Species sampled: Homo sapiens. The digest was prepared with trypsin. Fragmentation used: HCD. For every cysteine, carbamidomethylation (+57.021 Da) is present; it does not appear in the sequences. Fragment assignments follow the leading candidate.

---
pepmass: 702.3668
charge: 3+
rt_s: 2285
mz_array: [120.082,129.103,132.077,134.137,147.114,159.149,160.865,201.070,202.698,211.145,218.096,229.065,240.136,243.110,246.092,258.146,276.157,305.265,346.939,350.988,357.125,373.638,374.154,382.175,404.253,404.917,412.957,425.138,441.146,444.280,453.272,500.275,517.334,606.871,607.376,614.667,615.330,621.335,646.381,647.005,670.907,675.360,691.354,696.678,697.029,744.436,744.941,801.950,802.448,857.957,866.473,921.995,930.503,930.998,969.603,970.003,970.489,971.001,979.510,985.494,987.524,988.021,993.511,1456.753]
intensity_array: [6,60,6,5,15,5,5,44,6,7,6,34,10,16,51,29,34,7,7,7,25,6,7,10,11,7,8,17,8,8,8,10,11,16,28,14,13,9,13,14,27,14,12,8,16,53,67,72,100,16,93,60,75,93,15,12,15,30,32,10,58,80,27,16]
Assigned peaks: 147.11 [y1]; 276.16 [y2]; 404.25 [y3]; 517.33 [y4]; 646.38 [y5]; 969.60 [y8]; 606.87 [y10^2]; 670.91 [y11^2]; 744.44 [y12^2]; 801.95 [y13^2]; 866.47 [y14^2]; 930.50 [y15^2]; 987.52 [y16^2]; 246.09 [b2]; 374.15 [b3]; 129.10 [y1-H2O]; 258.15 [y2-H2O]; 857.96 [y14-NH3^2]; 922.00 [y15-NH3^2]; 229.07 [b2-NH3]; 357.13 [b3-NH3]; 218.10 [a2]; 211.15 [PI internal]; 243.11 [NQ internal]; 453.27 [PILE internal]; 500.28 [ELKE internal]; 120.08 [imm. F]; 744.94 [y12^2 isotope]; 802.45 [y13^2 isotope]; 931.00 [y15^2 isotope]; 988.02 [y16^2 isotope]
Plausible peptides:
- MNQEDFQSRPILELKEK (99%)
PTMs: none; Elemental formula: C91H149N25O30S; Intensity explained: 73%; Bond coverage: 13 of 16; Organism: Homo sapiens; Order not shown by the fragments: S8-R9, P10-L12